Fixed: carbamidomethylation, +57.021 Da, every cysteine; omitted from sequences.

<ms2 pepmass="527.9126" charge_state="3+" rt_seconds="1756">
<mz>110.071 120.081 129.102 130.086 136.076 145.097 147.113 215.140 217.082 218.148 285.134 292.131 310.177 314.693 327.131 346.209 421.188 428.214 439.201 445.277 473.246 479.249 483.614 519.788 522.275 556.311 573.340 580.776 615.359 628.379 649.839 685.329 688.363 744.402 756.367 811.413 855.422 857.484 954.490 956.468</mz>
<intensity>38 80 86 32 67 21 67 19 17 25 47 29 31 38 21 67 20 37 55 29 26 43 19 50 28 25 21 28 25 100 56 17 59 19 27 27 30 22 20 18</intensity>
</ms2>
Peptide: QYFPNDEDQVGAAK
Confidence in the match: firm, 99%
Modified residues: none; Chemical formula: C69H100N18O25; Precursor mass error: +3.3 ppm; Share of listed intensity explained: 47%; Backbone bonds with an ion: 9 of 13; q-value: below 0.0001; Neutral mass: 1580.716 Da; Residues the ladder does not order: Q1-Y2, P4-E7
Ions assigned:
- 120.081: imm. F
- 129.102: y1-H2O
- 130.086: y1-NH3
- 136.076: imm. Y
- 145.097: y3²⁺
- 147.113: y1
- 218.148: y2
- 292.131: b2
- 327.131: internal PND
- 346.209: y4
- 421.188: b3-H2O
- 439.201: b3
- 445.277: y5
- 556.311: y6-NH3
- 573.340: y6
- 688.363: y7

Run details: The sample analysed here came from Mus musculus. Conditions of this sample: material: primary myoblasts; genotype: floxed control (Tnf flox); time: 2 days differentiation; extract: cytoplasmic protein fraction. Proteolysis was carried out with trypsin. Mass spectrometer Orbitrap Exploris 480, fragmentation HCD.